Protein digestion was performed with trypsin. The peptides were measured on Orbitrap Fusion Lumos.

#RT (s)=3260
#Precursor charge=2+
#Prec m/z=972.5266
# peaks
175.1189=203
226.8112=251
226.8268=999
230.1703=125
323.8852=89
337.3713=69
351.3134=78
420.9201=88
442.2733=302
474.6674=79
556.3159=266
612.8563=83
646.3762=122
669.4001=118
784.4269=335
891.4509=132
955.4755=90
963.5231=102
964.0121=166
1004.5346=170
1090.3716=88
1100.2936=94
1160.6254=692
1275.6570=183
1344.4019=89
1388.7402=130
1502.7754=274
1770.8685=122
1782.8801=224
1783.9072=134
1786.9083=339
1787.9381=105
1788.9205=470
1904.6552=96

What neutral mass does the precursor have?
1943.039 Da, i.e. (m/z − 1.00728) × 2.

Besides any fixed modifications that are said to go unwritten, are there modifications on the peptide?
Yep: a TMTpro tag on the N-terminus.

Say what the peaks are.
175.1189 y1 +R, 891.4509 y8, 1004.5346 y9 +I, 1160.6254 y11 +GV, 1275.6570 y12 +D, 1388.7402 y13 +I, 1502.7754 y14 +N, 442.2733 b1 +(+304.21)-H, 556.3159 b2 +N, 669.4001 b3 +I, 784.4269 b4 +D, 963.5231 precursor-H2O++, 964.0121 precursor-NH3++

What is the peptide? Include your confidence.
(+304.21)-HNIDGVIATNTTLDR (firm)